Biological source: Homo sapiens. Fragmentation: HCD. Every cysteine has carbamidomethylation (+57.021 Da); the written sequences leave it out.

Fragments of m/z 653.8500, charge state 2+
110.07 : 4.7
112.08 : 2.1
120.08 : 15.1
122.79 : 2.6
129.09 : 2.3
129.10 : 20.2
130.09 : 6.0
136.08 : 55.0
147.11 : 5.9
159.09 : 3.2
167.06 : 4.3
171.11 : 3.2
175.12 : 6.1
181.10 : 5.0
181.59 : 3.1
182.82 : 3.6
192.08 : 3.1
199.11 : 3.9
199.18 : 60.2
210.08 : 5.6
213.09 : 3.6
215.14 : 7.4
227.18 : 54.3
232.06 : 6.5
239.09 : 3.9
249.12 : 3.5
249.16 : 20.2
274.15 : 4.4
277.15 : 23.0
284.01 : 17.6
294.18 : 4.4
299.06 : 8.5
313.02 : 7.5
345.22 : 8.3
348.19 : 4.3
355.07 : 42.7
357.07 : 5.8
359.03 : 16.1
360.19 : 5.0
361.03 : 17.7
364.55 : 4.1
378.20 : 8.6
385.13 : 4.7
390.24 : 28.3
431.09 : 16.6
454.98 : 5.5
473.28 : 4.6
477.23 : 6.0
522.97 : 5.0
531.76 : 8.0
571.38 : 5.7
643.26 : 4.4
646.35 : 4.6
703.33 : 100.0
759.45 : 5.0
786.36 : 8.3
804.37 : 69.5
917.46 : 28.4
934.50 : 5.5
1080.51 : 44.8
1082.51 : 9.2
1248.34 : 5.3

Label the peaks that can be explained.
147.11: y1, 348.19: y3, 477.23: y4, 703.33: y6, 804.37: y7, 917.46: y8, 1080.51: y9, 227.18: b2, 390.24: b3, 129.10: y1-H2O, 130.09: y1-NH3, 786.36: y7-H2O, 531.76: y9-H2O++, 199.18: a2, 171.11: internal TP-CO, 181.10: internal TP-H2O, 199.11: internal TP, 215.14: internal LT, 249.16: internal LY-CO, 277.15: internal LY, 360.19: internal YLT-H2O, 378.20: internal YLT, 136.08: imm Y

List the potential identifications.
- LLYLTPEENSK: 0.99

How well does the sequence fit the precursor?
The theoretical value, m/z 653.8481, yields a relative error of +2.9 ppm.

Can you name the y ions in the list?
y1, y3, y4, y6, y7, y8 and y9.